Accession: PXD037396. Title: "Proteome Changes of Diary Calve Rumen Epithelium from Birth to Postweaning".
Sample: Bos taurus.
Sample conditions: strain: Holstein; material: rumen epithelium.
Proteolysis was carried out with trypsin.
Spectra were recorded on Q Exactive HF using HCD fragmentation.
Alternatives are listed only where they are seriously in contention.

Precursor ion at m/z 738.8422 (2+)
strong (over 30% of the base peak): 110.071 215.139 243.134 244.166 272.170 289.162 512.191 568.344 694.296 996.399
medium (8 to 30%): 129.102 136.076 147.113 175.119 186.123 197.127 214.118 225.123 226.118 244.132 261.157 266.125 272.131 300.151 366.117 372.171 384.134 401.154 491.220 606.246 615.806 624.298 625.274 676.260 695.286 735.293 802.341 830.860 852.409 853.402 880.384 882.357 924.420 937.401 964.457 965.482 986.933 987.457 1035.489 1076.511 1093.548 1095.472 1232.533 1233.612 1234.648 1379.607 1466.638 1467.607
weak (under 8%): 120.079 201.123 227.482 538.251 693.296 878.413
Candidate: DMHQILDAYENK
Confidence in the match: 0.99
Calculated mass: 1475.6715 Da
Precursor mass error: -1.1 ppm
Share of listed intensity explained: 29%
Observed mass: 1475.670 Da
Ions assigned:
110.07	H immonium
129.10	y1-H2O
136.08	Y immonium
147.11	y1
244.13	y2-NH3
261.16	y2
366.12	b3-H2O
384.13	b3
512.19	b4
615.81	y10²⁺
624.30	y5
625.27	b5
852.41	y7
853.40	b7
924.42	b8
965.48	y8
1076.51	y9-NH3
1093.55	y9
Another precursor seems to contribute: EIVNVGHSFHVNFEDSDNR [z=3] - y1 175.12, b2 243.13, y2 289.16, y4 491.22, y5 606.25, y6 735.29, y7 882.36, y8 996.40, y9 1095.47, y10 1232.53